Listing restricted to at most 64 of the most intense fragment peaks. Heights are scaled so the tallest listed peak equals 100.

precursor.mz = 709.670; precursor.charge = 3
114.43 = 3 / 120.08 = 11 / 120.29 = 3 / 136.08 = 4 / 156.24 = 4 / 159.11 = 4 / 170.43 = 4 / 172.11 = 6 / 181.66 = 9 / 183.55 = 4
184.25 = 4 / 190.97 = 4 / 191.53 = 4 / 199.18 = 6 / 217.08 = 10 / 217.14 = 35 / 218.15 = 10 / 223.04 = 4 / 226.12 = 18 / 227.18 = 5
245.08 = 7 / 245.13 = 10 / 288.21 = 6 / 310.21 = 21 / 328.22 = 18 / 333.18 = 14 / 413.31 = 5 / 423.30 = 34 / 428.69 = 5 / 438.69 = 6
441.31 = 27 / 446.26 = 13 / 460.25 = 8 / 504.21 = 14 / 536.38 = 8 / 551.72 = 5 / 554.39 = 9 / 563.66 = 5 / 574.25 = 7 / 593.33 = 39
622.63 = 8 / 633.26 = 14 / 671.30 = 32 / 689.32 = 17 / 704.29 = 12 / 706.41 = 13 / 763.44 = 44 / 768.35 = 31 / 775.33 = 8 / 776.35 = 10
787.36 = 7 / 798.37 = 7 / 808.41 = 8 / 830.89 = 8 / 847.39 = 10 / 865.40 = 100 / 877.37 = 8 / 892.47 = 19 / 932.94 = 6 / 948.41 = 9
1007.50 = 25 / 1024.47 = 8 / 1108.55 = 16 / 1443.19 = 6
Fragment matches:
763.44,y7+
593.33,y5+
217.14,a2+
1007.50,y9+
892.47,y8+
1108.55,y10+
333.18,y3+
504.21,int PQYD
446.26,y4+
706.41,y6+
704.29,int PQYDEA
120.08,imm F
218.15,y2+
245.13,b2+
948.41,b8+
877.37,b7+
932.94,y17-H2O++
136.08,imm Y
Putative IDs:
1. MLPQYDEAATDEGIFLDAK, 99%
Formula: C94H143N21O33S | Intensity explained: 36% | Backbone bonds with an ion: 12 of 18 | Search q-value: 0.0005

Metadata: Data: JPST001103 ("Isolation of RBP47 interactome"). Sample origin: Arabidopsis thaliana. Conditions of this sample: material: leaf; extract: anti-GFP immunoprecipitate, on-bead tryptic digest. Protease for the digest: trypsin. Acquired on LTQ Orbitrap.